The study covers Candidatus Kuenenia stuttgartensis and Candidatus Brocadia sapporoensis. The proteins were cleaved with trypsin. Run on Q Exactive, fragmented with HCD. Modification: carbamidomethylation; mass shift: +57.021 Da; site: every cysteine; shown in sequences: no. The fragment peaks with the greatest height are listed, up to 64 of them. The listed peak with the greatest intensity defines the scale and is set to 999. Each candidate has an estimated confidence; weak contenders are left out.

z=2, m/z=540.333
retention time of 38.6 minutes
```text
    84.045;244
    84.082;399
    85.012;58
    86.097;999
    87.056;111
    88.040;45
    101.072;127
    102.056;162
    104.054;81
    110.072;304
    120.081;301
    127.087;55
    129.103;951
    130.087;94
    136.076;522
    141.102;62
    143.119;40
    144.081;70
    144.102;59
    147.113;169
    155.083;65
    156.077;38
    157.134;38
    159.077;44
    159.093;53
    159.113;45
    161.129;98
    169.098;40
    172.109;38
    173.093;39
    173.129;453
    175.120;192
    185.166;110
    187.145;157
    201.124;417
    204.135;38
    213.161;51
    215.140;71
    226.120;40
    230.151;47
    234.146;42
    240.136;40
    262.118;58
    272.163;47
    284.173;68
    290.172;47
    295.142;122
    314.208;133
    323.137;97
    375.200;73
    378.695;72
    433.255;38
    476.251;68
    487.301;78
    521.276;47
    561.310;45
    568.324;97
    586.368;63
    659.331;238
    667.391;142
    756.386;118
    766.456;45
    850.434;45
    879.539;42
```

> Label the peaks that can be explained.
y1: 147.113
y2: 284.173
y5: 568.324
y6: 667.391
y7: 766.456
y8: 879.539
b2: 201.124
b3: 314.208
y1-H2O: 129.103
y1-NH3: 130.087
a2: 173.129
imm. K-NH3: 84.082
imm. L/I: 86.097
imm. N: 87.056
imm. H: 110.072

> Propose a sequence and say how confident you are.
1. SILVVGLNHK, very strong, 99%

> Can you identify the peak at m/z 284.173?
At m/z 284.173 the ion is y2, which denotes the last 2 residues (HK), charge 1+.

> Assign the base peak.
m/z 86.097, ion imm. L/I, the immonium ion of leucine or isoleucine.

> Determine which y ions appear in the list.
y1, y2, y5, y6, y7 and y8.

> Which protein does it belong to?
Glutamyl-tRNA reductase (hemA, Q1Q0K1, Kuenenia stuttgartiensis), residues 2 to 11 (shared; other genes: 1).